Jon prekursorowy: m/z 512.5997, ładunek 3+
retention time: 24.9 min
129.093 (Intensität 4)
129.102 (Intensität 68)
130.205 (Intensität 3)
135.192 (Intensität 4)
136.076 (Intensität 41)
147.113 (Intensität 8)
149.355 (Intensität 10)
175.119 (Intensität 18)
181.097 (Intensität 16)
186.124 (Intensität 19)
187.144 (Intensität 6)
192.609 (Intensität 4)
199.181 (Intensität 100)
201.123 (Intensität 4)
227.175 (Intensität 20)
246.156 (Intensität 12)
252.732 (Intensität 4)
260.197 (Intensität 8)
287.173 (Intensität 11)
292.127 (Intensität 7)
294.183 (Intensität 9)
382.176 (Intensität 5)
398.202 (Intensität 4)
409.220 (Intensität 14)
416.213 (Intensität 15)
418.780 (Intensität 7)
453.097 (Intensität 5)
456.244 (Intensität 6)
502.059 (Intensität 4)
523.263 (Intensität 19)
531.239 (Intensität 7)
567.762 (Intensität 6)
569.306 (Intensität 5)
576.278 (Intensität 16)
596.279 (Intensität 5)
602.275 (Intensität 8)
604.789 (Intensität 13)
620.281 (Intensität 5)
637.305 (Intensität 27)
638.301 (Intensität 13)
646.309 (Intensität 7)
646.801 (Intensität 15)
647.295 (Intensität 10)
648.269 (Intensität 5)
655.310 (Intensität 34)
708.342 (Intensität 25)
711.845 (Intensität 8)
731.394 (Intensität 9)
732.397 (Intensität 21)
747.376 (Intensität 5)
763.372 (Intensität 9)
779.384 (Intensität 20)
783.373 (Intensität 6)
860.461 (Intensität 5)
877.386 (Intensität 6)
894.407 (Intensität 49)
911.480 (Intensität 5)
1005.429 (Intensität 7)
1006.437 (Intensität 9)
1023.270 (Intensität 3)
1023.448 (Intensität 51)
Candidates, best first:
- LITGKEDAANNYAR	0.65
- LLTGKEDAANNYAR	0.35
I/L variants: identical fragment masses.
Precursor neutral mass: 1534.777 Da
Fragment assignments for the first candidate:
199.181  a2
1023.448  y9
894.407  y8
136.076  imm(Y)
655.310  y12++
637.305  y5
708.342  y6
779.384  y7
227.175  b2
186.124  int GK
523.263  y4
175.119  y1
576.278  y10++
416.213  int TGKE
646.801  y12-NH3++
409.220  y3
604.789  y11++
246.156  y2
287.173  int TGK
646.309  y12-H2O++
567.762  y10-NH3++
877.386  y8-NH3
620.281  y5-NH3
596.279  y11-NH3++

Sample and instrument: The sample: organism: Pseudodiploria strigosa; material: coral nubbin (tissue with skeleton). The peptides result from digestion with trypsin. The data come from Orbitrap Fusion Lumos.